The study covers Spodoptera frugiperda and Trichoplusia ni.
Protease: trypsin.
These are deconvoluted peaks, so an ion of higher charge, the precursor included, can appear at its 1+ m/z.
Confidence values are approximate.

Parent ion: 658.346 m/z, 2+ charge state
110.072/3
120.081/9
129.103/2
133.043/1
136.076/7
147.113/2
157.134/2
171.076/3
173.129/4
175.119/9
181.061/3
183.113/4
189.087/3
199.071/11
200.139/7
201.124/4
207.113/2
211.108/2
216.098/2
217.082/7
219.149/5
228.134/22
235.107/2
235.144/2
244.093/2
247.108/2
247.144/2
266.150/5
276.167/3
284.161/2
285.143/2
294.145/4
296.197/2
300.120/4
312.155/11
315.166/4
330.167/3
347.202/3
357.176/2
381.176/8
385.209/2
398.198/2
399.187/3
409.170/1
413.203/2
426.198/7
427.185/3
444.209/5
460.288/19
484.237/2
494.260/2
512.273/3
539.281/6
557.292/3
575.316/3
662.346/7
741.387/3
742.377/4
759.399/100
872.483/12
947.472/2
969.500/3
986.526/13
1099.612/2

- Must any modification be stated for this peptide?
  None.

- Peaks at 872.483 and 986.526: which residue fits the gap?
  The step is 114.043; asparagine (N) has residue mass 114.043 and matches it.

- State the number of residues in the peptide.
  The peptide is 12 residues long.

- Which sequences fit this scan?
  ESLNLPSDLATR
How sure: confident, 99%

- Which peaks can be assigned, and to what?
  {"173.129": "int SL-CO", "175.119": "y1+", "183.113": "int SL-H2O", "189.087": "a2+", "199.071": "b2-H2O+", "200.139": "int LN-CO", "201.124": "int SL", "217.082": "b2+", "228.134": "int LN", "276.167": "y2+", "300.120": "int PSD", "312.155": "b3-H2O+", "315.166": "int SLN", "330.167": "b3+", "347.202": "y3+", "413.203": "int LPSD", "426.198": "b4-H2O+", "427.185": "b4-NH3+", "444.209": "b4+", "460.288": "y4+", "484.237": "int PSDLA", "539.281": "b5-H2O+", "557.292": "b5+", "575.316": "y5+", "662.346": "y6+", "742.377": "y7-NH3+", "759.399": "y7+", "872.483": "y8+", "986.526": "y9+", "1099.612": "y10+"}

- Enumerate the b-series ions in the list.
  b2, b3, b4 and b5.

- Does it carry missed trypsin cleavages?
  No.